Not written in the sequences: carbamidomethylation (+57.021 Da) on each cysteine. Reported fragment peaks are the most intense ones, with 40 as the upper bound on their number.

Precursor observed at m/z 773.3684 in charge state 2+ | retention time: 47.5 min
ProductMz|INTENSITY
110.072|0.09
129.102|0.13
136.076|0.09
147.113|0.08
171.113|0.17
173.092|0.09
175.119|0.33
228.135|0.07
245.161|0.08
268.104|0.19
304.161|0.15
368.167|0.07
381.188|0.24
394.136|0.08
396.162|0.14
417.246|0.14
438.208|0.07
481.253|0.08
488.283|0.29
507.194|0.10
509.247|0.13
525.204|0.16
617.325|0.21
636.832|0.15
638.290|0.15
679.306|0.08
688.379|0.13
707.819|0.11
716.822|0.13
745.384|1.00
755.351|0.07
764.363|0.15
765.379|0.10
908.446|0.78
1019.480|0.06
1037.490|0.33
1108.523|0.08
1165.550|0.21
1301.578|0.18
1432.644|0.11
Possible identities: {"IGGH[Oxidation]GAEYGAEALER": "90%"}
Modified residues: oxidation on H4 | Theoretical neutral mass: 1544.7219 Da | Mass error: +0.2 ppm | Explained intensity: 80% | Bonds covered: 13 of 14 | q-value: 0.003 | Precursor neutral mass: 1544.722 Da | Stretches of unproven order: G9-A10
Fragment assignments:
110.07 imm(H)
136.08 imm(Y)
171.11 b2
175.12 y1
228.14 b3
268.10 internal GGH[Oxidation]
304.16 y2
381.19 b4
417.25 y3
438.21 b5
481.25 a6
488.28 y4
509.25 b6
617.33 y5
638.29 b7
679.31 y13-18^2
707.82 y14-18^2
716.82 y14^2
745.38 y7
764.36 p-18^2
908.45 y8
1019.48 y9-18
1037.49 y9
1108.52 y10
1165.55 y11
1301.58 y12-17
1432.64 y14

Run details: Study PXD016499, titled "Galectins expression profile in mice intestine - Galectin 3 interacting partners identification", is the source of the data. Sample source (organism): Mus musculus. The sample: strain: C57BL/6; material: jejunum enterocytes. The proteins were cleaved with trypsin. The fragments were produced by HCD.